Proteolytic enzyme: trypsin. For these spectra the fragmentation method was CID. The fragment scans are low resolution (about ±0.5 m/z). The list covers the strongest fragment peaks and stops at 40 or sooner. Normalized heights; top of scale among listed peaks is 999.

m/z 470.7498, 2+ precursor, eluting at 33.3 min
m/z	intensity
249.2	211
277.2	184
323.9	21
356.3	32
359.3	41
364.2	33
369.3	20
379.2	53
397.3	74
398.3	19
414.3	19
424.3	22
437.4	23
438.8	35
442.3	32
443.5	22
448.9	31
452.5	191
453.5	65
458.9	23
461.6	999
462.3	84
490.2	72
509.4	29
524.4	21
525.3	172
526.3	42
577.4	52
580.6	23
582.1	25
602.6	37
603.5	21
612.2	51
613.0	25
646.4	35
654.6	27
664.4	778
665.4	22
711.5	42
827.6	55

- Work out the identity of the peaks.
  461.6 p-H2O++, 664.4 y6, 249.2 a2, 277.2 b2, 490.2 y4, 577.4 y5, 359.3 y3, 646.4 y6-H2O, 364.2 b3, 665.4 y6 isotope

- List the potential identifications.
  1. IYSSMALR [0.99]

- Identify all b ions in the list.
  b2 and b3.

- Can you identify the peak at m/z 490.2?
  You are looking at y4 at m/z 490.2, which corresponds to the last 4 residues (MALR), charge 1+.